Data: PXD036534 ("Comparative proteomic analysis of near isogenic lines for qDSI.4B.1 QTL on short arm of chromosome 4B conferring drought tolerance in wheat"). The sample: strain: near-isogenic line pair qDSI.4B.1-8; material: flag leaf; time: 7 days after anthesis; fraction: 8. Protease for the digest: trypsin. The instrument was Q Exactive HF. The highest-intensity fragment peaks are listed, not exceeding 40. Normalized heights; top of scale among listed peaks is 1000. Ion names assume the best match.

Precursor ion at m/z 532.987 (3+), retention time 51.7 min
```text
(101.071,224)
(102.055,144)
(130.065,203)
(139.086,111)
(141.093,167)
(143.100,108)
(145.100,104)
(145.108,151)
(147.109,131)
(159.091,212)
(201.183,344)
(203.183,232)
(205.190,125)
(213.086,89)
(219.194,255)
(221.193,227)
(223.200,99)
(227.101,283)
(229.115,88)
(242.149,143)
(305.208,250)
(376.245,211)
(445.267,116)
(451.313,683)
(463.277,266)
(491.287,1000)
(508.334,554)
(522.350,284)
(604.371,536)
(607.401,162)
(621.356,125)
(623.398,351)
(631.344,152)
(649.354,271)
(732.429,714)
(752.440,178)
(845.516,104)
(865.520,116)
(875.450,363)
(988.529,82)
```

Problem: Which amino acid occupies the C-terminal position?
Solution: Lysine (K).

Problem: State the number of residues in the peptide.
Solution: 8 residues long.

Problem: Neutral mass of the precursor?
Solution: Computed: 1595.939 Da. Method: (m/z − 1.00728) × 3.

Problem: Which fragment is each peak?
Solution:
- y1+, 451.313
- y2+, 522.350
- y3+, 623.398
- y4+, 752.440
- y5+, 865.520
- b1+, 491.287
- b2+, 604.371
- b3+, 732.429
- b4+, 845.516
- IQ internal, 242.149
- imm(Q), 101.071
- imm(E), 102.055
- imm(W), 159.091
- whole tag, 305.208

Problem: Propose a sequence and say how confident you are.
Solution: [iTRAQ8plex]-WIQIETAK[iTRAQ8plex]
Assignment confidence: very strong, 99%

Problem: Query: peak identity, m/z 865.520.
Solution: The ion at m/z 865.520 is y5+, corresponding to the last 5 residues (IETAK), charge 1+.

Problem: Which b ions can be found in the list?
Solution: b1, b2, b3 and b4.

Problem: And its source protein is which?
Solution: NADH dehydrogenase [ubiquinone] 1 beta subcomplex subunit 10-B (LOC123125985, A0A1D6RDB4), residues 41 to 48 (shared; other genes: 1).

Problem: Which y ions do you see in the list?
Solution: y1, y2, y3, y4 and y5.